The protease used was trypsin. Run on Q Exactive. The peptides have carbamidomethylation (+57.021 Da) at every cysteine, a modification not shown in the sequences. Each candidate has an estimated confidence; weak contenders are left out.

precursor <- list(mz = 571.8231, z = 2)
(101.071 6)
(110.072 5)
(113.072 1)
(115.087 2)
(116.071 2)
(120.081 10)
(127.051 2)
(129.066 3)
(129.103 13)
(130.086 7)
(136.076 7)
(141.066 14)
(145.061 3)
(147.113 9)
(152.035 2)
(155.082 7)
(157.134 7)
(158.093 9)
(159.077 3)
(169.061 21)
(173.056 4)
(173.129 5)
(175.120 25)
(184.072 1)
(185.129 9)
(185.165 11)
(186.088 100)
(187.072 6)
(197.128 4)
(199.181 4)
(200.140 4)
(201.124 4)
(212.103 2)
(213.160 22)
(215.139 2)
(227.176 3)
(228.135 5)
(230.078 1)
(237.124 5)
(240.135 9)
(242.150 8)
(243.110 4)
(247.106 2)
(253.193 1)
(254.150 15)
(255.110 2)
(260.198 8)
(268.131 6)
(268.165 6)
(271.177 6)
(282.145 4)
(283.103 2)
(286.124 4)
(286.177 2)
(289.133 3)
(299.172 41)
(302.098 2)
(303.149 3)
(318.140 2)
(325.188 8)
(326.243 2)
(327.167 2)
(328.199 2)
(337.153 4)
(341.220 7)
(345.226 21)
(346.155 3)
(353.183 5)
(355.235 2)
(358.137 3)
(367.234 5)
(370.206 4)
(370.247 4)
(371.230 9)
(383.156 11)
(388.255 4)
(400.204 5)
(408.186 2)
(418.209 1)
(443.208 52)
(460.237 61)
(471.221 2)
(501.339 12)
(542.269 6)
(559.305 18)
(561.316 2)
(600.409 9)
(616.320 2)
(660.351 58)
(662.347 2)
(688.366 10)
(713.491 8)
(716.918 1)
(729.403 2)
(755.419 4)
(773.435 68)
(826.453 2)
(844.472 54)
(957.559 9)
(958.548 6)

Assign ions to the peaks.
y1 +R (175.120), y4 +PGM (460.237), y5 +V (559.305), y6 +T (660.351), y7 +L (773.435), y8 +A (844.472), y9 +L (957.559), b2 +AN (186.088), b3 +L (299.172), b4 +A (370.206), y2-NH3 (289.133), y3-NH3 (346.155), y4-NH3 (443.208), y7-H2O (755.419), b2-NH3 (169.061), b3-NH3 (282.145), b4-NH3 (353.183), a2 (158.093), a3 (271.177), internal-PG (155.082), internal-LA-CO (157.134), internal-TV-CO (173.129), internal-LA (185.129), internal-VP (197.128), internal-NL-CO (200.140), internal-TV (201.124), internal-LT (215.139), internal-NL (228.135), internal-VPG (254.150), internal-ALT-H2O (268.165), internal-PGM (286.124), internal-ALT (286.177)

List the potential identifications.
ANLALTVPGMR (firm, 99%)

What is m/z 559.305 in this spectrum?
It is y5 at m/z 559.305: the last 5 residues (VPGMR), charge 1+.

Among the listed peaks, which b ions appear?
b2, b3 and b4.